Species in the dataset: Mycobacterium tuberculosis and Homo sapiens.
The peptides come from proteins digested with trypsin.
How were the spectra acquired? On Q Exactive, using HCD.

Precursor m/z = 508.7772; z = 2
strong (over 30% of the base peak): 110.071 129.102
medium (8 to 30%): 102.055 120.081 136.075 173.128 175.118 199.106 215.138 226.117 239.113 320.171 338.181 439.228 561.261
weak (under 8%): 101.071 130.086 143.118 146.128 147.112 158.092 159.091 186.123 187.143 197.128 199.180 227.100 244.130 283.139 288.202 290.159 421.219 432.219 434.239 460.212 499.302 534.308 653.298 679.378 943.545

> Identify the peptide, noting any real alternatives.
- QPAPAITYR [almost certain]

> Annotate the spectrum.
136.075  Y immonium
175.118  y1
226.117  b2
338.181  y2
320.171  y2-H2O
439.228  y3
101.071  a1
158.092  y1-NH3
421.219  y3-H2O
679.378  b7

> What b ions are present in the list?
b2 and b7.

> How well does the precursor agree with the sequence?
The error is -5.1 ppm, given a calculated m/z of 508.7798.

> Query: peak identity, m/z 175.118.
m/z 175.118 is identified as y1, representing the last residue (R), charge 1+.

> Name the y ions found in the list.
y1, y2 and y3.